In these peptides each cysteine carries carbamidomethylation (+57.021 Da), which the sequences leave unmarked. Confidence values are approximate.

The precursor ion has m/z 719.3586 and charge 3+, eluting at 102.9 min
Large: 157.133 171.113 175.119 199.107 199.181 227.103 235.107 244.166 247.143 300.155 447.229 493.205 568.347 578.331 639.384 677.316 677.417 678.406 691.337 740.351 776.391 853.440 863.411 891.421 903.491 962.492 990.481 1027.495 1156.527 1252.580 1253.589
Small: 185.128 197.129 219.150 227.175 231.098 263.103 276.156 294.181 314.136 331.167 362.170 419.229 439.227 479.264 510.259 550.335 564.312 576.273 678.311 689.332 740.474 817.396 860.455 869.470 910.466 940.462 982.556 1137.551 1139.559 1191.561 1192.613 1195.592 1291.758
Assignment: IIDHVVPEPESSLTEAYEK (prob. 90%)
Elemental formula: C96H150N22O34
Precursor error: -6.7 ppm
Intensity explained: 27%
Backbone bonds with an ion: 12 of 18
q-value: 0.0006
Protein: Dihydropyrimidinase-related protein 3 (Dpysl3, Q62188)
Position in protein: 104-122
Specificity: one end was not made by the enzyme
Order not fixed by the main ion series: D3-H4, V6-E8, T14-E15, E18-K19
What each peak is: 903.49 (b_8), 740.35 (y_6), 1027.50 (y_9), 578.33 (b_5), 1253.59 (y_11), 1156.53 (y_10), 199.18 (a_2), 853.44 (y_7), 940.46 (y_8), 550.34 (a_5), 479.26 (b_4), 276.16 (y_2), 314.14 (int. PES), 227.18 (b_2), 510.26 (y_4), 362.17 (y_6-NH3^2+), 439.23 (y_3)

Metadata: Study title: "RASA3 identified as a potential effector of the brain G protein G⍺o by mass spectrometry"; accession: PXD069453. Organism(s): Mus musculus. The sample: material: whole brain lysate immunoprecipitate; treatment: anti-Gαo IP, GDP; dose: 100 µM nucleotide; extract: gel plug in-gel tryptic digest. Protein cleavage by trypsin. The instrument was Q Exactive Plus.